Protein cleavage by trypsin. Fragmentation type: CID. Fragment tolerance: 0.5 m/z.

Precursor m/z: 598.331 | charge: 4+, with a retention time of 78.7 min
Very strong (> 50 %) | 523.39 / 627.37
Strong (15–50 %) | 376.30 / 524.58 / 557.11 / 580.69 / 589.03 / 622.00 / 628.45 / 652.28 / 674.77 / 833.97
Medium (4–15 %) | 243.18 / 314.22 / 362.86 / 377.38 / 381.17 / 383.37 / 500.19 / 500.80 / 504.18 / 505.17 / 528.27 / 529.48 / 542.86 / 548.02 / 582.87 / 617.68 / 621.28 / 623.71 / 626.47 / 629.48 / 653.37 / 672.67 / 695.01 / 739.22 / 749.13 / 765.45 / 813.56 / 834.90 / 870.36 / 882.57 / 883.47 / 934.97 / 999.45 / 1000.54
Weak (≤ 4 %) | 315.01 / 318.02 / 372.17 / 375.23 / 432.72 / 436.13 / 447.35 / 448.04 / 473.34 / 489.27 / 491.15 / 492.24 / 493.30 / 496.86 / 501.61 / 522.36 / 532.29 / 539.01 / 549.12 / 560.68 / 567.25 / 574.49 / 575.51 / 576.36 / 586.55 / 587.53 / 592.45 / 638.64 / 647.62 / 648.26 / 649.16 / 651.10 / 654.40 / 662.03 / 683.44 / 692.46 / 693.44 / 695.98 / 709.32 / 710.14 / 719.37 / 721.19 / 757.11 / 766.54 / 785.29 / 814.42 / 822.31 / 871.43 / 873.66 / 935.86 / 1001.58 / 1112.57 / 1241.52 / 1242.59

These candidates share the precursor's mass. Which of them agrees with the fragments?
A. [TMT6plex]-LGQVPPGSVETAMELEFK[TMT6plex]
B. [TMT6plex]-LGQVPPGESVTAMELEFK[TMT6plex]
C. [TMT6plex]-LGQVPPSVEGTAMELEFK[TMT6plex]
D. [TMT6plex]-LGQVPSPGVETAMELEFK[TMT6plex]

Option B. Count the b and y ions that match: 13 for A, 15 for B, 13 for C and 11 for D.

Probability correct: 99%
Labelled peaks: 627.37 b4, 523.39 y2, 376.30 y1, 628.45 b4 iso1, 652.28 y3, 524.58 y2 iso1, 833.97 y13^2, 999.45 b17-H2O^2 or b17-NH3^2, 882.57 y14^2, 528.27 b3, 362.86 b5^2, 653.37 y3 iso1, 377.38 y1 iso1, 813.56 b14^2, 765.45 y4, 692.46 y10^2, 372.17 a2, 766.54 y4 iso1